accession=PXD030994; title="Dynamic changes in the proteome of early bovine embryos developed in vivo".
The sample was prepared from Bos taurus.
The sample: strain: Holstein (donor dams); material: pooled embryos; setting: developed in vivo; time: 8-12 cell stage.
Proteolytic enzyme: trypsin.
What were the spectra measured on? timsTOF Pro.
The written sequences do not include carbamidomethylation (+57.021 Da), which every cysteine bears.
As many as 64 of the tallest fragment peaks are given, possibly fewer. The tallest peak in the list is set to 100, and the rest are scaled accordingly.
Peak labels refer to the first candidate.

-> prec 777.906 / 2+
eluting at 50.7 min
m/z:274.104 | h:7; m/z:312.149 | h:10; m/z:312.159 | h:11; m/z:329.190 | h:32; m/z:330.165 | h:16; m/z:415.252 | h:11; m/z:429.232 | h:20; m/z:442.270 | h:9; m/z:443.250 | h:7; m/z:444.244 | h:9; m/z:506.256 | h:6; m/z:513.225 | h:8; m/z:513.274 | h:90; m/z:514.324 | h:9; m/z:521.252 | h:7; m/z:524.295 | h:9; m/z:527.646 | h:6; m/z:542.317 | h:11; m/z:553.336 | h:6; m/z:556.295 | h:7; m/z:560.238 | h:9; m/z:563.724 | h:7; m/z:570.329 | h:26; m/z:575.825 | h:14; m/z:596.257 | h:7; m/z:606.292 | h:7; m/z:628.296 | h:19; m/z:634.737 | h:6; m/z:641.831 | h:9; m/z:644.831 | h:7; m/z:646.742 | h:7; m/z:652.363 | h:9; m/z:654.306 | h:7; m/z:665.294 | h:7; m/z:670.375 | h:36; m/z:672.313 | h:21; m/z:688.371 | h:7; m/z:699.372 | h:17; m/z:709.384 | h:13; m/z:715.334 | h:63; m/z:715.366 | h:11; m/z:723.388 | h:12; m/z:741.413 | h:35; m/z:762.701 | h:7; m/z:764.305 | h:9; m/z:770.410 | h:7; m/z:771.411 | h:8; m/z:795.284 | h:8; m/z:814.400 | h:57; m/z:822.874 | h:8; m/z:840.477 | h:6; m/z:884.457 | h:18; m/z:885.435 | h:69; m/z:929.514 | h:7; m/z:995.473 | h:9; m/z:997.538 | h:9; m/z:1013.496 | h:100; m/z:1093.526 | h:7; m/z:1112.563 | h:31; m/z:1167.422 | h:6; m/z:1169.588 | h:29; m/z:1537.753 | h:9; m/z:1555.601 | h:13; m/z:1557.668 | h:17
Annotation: 513.274 (y_5), 628.296 (y_6), 715.334 (y_7), 814.400 (y_8), 885.435 (y_9), 1013.496 (y_10), 1112.563 (y_11), 330.165 (b_3), 443.250 (b_4), 542.317 (b_5), 670.375 (b_6), 741.413 (b_7), 840.477 (b_8), 995.473 (y_10-H2O), 312.159 (b_3-H2O), 652.363 (b_6-H2O), 415.252 (a_4), 514.324 (a_5), 429.232 (int SELV)
Proposed sequence: LSELVQAVSDPGSPR
ID confidence: 0.99
PTMs: none; Elemental formula: C66H111N19O24; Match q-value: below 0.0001; Protein: Tripeptidyl-peptidase 1 (TPP1, Q0V8B6); Location: 61-75; Species: Bos taurus; Order taken from the database: L1-E3, P11-R15
Apparently also in the isolation window: TGDLGDINAEQLPGR/2 at m/z 778.39, with 274.104 (b_3), 329.190 (y_3), 570.329 (y_5), 672.313 (b_7), 699.372 (y_6), 770.410 (y_7), 884.457 (y_8), 997.538 (y_9), 1169.588 (y_11)